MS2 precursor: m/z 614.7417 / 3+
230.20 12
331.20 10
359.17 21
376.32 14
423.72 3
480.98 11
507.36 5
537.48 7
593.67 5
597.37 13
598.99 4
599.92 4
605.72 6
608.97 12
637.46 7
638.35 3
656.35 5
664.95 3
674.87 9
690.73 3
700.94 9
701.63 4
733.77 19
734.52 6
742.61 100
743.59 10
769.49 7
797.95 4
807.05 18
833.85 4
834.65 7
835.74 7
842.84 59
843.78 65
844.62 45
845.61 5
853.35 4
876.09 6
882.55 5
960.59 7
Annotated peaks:
376.32 → y1
960.59 → y4
480.98 → y4^2
537.48 → y5^2
637.46 → y7^2
742.61 → y9^2
359.17 → b1
656.35 → b4
769.49 → b5
882.55 → b6
331.20 → a1
608.97 → p-H2O^3
Ranking: {"[+229.1629]-EPLSLINLK[+229.1629]K[+229.1629]": "99%"}
Matched intensity: 37%
Backbone bonds with an ion: 6 of 9
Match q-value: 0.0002
Taxon: Mus musculus
Order taken from the database: P2-L3, N7-K9

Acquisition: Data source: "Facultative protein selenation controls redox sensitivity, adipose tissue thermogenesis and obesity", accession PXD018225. Sample organism: Mus musculus. Proteolysis: trypsin. Tandem mass spectra were obtained on LTQ Orbitrap Velos by means of CID fragmentation. Fragments were measured at unit resolution, so match them within 0.5 m/z.